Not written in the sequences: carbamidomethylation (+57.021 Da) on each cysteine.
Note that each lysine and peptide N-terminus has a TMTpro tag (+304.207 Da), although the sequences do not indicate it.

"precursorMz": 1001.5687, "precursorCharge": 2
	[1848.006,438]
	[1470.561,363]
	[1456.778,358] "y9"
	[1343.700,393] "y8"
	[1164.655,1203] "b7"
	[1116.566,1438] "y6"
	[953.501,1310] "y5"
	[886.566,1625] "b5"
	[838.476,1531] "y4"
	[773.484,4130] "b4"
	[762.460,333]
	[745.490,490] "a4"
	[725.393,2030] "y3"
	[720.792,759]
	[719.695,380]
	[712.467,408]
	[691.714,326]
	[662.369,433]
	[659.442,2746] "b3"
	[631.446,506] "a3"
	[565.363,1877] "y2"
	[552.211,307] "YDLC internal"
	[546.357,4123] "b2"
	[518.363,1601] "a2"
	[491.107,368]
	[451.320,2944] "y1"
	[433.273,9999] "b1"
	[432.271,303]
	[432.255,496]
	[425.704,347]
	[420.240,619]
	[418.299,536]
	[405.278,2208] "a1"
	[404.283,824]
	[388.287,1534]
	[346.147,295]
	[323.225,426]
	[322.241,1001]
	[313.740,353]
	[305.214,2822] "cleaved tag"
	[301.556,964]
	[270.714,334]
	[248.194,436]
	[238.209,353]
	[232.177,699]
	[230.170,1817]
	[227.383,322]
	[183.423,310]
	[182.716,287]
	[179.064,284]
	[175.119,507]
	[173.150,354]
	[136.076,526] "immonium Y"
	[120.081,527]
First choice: QILNIYDLCNK
Confidence: firm
Modifications: only the fixed ones | Elemental formula: C77[13C]14H150N18[15N]4O25S | Calculated mass: 2001.1214 Da | Mass error: +0.7 ppm | Explained intensity: 71% | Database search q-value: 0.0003 | Observed mass: 2001.123 Da | Order not fixed by the main ion series: none

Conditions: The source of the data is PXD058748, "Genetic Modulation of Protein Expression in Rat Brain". In terms of species, the sample is from Rattus norvegicus. Sample details: material: whole brain. The protease here was trypsin. Instrument: Orbitrap Fusion (fragmentation by HCD).